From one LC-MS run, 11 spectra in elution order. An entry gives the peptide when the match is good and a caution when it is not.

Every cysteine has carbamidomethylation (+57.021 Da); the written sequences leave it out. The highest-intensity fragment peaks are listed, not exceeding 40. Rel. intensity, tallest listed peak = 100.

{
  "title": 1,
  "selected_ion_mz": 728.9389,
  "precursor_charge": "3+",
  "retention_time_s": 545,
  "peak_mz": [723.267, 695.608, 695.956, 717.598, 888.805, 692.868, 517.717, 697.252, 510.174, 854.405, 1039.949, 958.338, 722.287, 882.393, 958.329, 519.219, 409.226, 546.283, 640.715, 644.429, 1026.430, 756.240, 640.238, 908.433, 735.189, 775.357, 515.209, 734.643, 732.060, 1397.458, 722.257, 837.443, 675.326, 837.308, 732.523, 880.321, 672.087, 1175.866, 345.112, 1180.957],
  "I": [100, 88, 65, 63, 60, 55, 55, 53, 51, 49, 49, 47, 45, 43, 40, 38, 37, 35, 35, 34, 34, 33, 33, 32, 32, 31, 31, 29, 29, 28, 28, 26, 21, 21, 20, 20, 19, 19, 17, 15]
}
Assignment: RHY[Phospho]NGEAY[Phospho]EDDEHHPR
Assignment confidence: 0.90
Molecular formula: C85H119N29O36P2
Matched intensity: 23%
Explained peaks:
409.226	y3 +HPR
546.283	y4 +H
675.326	y5 +E
517.717	y8²⁺ +EDD
837.308	b6
640.715	b9²⁺ +AY[Phospho]E
888.805	b13²⁺
723.267	parent-NH3³⁺

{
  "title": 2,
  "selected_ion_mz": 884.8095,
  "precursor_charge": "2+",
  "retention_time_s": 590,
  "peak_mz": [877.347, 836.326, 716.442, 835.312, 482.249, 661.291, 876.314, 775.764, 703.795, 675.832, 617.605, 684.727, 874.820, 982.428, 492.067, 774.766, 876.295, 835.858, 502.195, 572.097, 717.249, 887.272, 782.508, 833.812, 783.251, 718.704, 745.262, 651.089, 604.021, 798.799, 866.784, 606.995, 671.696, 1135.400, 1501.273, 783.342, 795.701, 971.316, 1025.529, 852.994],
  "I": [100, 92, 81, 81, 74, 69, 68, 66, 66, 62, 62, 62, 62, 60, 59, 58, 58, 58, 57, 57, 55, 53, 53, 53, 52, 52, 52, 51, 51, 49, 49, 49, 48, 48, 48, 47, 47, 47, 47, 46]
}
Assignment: YGGSHY[Phospho]S[Phospho]SSGYSNSR
Assignment confidence: 0.20
Not ruled out: YGGSHY[Phospho]SSSGY[Phospho]SNSR (confidence 0.15)
These differ only in where the modification sits.
Explained peaks under the best match:
774.766	y13²⁺
502.195	b5
876.295	parent-NH3²⁺

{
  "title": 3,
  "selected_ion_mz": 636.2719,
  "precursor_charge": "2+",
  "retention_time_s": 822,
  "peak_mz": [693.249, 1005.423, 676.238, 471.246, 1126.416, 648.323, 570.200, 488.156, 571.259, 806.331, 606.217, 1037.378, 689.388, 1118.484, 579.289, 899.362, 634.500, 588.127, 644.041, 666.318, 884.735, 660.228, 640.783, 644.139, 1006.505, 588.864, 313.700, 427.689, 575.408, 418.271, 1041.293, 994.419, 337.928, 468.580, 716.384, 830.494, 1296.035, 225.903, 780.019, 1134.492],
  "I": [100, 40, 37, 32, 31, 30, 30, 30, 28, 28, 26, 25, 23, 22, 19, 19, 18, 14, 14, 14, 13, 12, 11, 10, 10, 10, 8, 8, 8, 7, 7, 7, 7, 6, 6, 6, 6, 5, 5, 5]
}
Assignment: HEAQLSTDY[Phospho]K
Assignment confidence: 0.99
Molecular formula: C51H79N14O22P
Matched intensity: 31%
Explained peaks:
606.217	y4
693.249	y5 +S
806.331	y6 +L
1005.423	y8 +AQ
579.289	b5
666.318	b6 +S

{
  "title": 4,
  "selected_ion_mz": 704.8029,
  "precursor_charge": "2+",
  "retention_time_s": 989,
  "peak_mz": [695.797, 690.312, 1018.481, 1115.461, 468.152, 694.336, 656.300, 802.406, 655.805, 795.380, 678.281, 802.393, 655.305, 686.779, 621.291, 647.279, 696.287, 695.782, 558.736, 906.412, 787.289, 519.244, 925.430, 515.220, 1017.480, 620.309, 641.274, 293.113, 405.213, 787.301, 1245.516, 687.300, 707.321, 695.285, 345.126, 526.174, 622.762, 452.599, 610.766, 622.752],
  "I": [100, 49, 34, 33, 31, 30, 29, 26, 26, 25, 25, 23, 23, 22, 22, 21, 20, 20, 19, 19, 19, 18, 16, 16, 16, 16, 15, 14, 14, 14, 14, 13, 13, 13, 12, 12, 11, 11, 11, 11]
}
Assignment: QLY[Phospho]ETTDTTTR
Assignment confidence: 0.60
Explained peaks:
694.336	y6
795.380	y7 +T
906.412	y8-H2O
468.152	b3-NH3
655.805	parent-H3PO4²⁺
695.797	parent-H2O²⁺
696.287	parent-NH3²⁺
656.300	parent-H3PO4²⁺+i

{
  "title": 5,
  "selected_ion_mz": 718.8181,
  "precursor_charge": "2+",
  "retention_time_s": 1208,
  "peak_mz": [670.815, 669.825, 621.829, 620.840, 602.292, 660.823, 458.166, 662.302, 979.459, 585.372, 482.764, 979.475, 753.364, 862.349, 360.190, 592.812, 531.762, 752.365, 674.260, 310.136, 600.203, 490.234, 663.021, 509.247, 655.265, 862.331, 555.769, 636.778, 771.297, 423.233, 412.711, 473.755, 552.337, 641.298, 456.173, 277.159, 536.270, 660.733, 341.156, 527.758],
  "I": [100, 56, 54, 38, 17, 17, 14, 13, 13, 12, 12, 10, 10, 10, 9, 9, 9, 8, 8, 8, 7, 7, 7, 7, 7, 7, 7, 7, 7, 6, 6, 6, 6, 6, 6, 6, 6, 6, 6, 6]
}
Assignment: YIT[Phospho]PESS[Phospho]PVRK
Assignment confidence: 0.50
Not ruled out: Y[Phospho]ITPESS[Phospho]PVRK (confidence 0.30); YIT[Phospho]PES[Phospho]SPVRK (confidence 0.10)
These differ only in where the modification sits.
Explained peaks under the best match:
753.364	y6
979.459	y8 +PE
490.234	y8²⁺
458.166	b3 +YIT[Phospho]
771.297	b6 +PES
360.190	b3-H3PO4
669.825	parent-H3PO4²⁺

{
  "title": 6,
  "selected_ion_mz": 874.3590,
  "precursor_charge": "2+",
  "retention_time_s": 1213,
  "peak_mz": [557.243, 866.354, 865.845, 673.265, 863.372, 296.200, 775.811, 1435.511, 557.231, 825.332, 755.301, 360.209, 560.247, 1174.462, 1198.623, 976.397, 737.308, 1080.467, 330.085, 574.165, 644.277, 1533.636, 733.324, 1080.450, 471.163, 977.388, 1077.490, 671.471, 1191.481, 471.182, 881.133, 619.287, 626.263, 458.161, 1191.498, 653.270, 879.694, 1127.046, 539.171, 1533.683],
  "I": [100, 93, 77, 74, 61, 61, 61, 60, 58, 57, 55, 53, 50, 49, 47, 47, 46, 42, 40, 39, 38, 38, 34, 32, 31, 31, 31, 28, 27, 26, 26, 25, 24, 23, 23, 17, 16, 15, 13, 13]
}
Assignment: VTLY[Phospho]NTDQDGSDSPR
Assignment confidence: 0.60
Explained peaks:
733.324	y7
976.397	y9 +DQ
1191.481	y11 +NT
557.243	b4
1174.462	y11-NH3
296.200	b3-H2O
653.270	b5-H2O
755.301	b6-NH3
865.845	parent-NH3²⁺
471.163	LY[Phospho]N internal
866.354	parent-NH3²⁺+i

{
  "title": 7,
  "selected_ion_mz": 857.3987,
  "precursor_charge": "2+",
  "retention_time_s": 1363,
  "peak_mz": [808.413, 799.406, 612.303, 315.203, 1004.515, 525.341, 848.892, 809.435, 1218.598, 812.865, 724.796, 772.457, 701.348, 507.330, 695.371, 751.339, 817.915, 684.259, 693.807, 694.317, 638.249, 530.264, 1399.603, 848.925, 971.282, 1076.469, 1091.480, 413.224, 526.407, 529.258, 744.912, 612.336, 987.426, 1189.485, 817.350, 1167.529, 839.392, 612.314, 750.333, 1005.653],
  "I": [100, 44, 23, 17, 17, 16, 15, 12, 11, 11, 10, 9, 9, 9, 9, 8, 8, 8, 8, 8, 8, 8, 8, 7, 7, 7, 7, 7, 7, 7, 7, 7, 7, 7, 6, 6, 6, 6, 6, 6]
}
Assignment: TLNAET[Phospho]PKSS[Phospho]PLPAK
Assignment confidence: 0.70
Not ruled out: TLNAET[Phospho]PKS[Phospho]SPLPAK (confidence 0.15)
These differ only in where the modification sits.
Explained peaks under the best match:
315.203	y3 +PAK
525.341	y5 +PL
1004.515	y9
750.333	y13²⁺
529.258	b5
1399.603	b12
1167.529	y10-H2O
701.348	y13-H3PO4²⁺
612.303	b6-H3PO4
1091.480	b10-H3PO4
808.413	parent-H3PO4²⁺
848.892	parent-NH3²⁺

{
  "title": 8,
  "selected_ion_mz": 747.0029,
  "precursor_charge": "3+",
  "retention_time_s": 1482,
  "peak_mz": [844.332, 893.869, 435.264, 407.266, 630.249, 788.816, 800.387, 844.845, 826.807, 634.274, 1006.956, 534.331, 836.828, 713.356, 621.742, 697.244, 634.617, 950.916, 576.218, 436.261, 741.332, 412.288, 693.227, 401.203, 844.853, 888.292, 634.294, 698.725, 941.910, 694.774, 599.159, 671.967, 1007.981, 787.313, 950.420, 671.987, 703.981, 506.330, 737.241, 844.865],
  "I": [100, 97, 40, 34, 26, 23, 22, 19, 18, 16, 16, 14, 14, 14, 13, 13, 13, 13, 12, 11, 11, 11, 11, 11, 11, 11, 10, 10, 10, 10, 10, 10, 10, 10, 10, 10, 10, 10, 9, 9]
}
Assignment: EPIIVNGQETY[Phospho]DSPASHSSK
Assignment confidence: 0.90
Molecular formula: C92H144N25O38P
Matched intensity: 55%
Explained peaks:
713.356	y7
800.387	y8 +S
630.249	y11²⁺ +TY[Phospho]D
694.774	y12²⁺ +E
787.313	y14²⁺ +GQ
844.332	y15²⁺ +N
893.869	y16²⁺ +V
950.420	y17²⁺ +I
1006.956	y18²⁺ +I
621.742	y11-NH3²⁺
941.910	y17-NH3²⁺
435.264	b4-H2O
534.331	b5-H2O
950.916	b17-H2O²⁺
741.332	parent-NH3³⁺

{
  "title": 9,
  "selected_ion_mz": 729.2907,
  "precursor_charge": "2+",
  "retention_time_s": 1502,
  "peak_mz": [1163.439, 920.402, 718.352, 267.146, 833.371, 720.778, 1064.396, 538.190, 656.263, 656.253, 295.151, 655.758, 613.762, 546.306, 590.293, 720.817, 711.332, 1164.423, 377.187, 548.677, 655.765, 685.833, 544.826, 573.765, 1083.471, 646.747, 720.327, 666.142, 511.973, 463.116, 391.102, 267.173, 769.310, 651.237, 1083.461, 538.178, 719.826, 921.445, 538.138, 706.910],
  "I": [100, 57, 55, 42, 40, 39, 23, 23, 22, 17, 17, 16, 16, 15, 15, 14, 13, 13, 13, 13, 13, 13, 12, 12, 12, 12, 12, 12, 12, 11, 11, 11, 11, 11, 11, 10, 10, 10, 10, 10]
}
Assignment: FFY[Phospho]SDQNVDSR
Assignment confidence: 0.99
Molecular formula: C61H85N16O24P
Matched intensity: 57%
Explained peaks:
590.293	y5
718.352	y6 +Q
833.371	y7 +D
920.402	y8 +S
1163.439	y9 +Y[Phospho]
655.758	y10²⁺ +F
538.178	b3 +FFY[Phospho]
646.747	y10-H2O²⁺
1064.396	b8-NH3
267.146	a2
720.778	parent-NH3²⁺
656.253	y10²⁺+i
656.263	y10²⁺+i

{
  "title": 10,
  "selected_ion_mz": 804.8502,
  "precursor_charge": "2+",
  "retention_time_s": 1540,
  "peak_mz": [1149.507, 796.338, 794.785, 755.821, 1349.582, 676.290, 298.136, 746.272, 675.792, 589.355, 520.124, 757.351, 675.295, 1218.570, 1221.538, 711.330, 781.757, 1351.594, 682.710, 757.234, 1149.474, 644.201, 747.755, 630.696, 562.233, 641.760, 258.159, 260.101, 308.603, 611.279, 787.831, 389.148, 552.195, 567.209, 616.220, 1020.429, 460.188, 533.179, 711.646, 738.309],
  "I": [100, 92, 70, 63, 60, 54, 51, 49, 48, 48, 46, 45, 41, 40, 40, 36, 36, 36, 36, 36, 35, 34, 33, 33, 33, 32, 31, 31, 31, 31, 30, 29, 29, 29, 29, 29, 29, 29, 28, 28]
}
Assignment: VCEATY[Phospho]DTTLVEK
Assignment confidence: 0.90
Molecular formula: C65H106N15O28PS
Matched intensity: 31%
Explained peaks:
589.355	y5
1149.507	y9
1349.582	y11 +EA
675.295	y11²⁺
389.148	b3 +VCE
460.188	b4 +A
796.338	parent-NH3²⁺
675.792	y11²⁺+i
676.290	y11²⁺+2i

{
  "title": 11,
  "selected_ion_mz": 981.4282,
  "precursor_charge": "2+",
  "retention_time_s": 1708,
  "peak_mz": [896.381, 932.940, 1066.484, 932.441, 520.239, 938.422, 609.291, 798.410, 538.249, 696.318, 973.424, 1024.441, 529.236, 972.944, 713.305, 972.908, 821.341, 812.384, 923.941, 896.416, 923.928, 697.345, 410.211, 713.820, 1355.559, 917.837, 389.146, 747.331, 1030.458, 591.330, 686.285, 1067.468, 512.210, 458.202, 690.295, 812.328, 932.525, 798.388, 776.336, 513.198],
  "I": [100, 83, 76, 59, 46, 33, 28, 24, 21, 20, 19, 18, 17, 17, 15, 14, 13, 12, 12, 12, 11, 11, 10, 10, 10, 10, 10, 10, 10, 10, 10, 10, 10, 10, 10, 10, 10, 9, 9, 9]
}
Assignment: [Gln->pyro-Glu]-QPLSEASNQQPLS[Phospho]GGEEK
Assignment confidence: 0.90
Molecular formula: C78H125N22O35P
Matched intensity: 63%
Explained peaks:
896.381	y8
1024.441	y9 +Q
538.249	b5
609.291	b6 +A
696.318	b7 +S
938.422	b9 +NQ
1066.484	b10 +Q
798.410	y8-H3PO4
812.328	y15-NH3²⁺
520.239	b5-H2O
932.441	parent-H3PO4²⁺
458.202	SNQQ internal
932.940	parent-H3PO4²⁺+i

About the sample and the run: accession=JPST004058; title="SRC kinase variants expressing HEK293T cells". Taxonomy: Homo sapiens. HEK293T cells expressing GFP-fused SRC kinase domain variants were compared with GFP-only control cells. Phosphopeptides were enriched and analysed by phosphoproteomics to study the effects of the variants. Sample details: strain: HEK293T; material: cell lysate; extract: TiO2 phosphopeptide enrichment. The peptides result from digestion with trypsin.